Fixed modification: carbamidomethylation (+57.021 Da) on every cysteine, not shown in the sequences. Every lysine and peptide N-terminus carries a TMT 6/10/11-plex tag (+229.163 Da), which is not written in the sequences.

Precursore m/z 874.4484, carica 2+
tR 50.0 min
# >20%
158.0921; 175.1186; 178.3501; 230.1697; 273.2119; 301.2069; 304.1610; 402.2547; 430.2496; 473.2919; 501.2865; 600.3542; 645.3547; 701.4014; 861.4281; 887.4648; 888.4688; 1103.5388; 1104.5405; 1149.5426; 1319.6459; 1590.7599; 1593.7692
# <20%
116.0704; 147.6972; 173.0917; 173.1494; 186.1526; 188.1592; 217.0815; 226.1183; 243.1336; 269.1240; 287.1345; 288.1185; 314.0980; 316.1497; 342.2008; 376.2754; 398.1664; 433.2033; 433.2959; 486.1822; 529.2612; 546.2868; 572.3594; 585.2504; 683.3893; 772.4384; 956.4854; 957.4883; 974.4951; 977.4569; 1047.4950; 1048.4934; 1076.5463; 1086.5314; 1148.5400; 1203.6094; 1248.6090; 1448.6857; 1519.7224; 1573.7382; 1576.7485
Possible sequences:
1. AEAVTADSEVLEER, probability 99%
Chemical formula: C70[13C]4H123N18[15N]O29; Cleavages seen: 13 of 13; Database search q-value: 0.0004; From protein: Complex I assembly factor TIMMDC1, mitochondrial (TIMMDC1, Q9NPL8); Position in protein: 25-38; Neutral mass: 1746.882 Da; Peptide ends: one end was not made by the enzyme; Order taken from the database: none
What each peak is: y1-NH3 = 158.0921; TA internal = 173.0917; y1 = 175.1186; SE internal = 217.0815; whole tag = 230.1697; LE internal = 243.1336; a1 = 273.2119; y2-NH3 = 287.1345; TAD internal = 288.1185; b1 = 301.2069; y2 = 304.1610; SEV internal = 316.1497; EVL internal = 342.2008; a2 = 402.2547; b2 = 430.2496; y3 = 433.2033; a3 = 473.2919; b3 = 501.2865; y4-NH3 = 529.2612; y4 = 546.2868; a4 = 572.3594; b4 = 600.3542; y5 = 645.3547; b5-H2O = 683.3893; b5 = 701.4014; b6 = 772.4384; y7 = 861.4281; b7 = 887.4648; b7 iso1 = 888.4688; b8-H2O = 956.4854; b8 = 974.4951; y9 = 1047.4950; b9 = 1103.5388; y10 = 1148.5400

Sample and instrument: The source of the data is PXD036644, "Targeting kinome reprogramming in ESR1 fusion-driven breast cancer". The study covers Homo sapiens and Mus musculus. Conditions of this sample: material: patient-derived xenograft tumor; clinical group: ER-positive breast cancer; fraction: 04. enzyme=trypsin. Tandem mass spectra were obtained on LTQ Orbitrap by means of HCD fragmentation.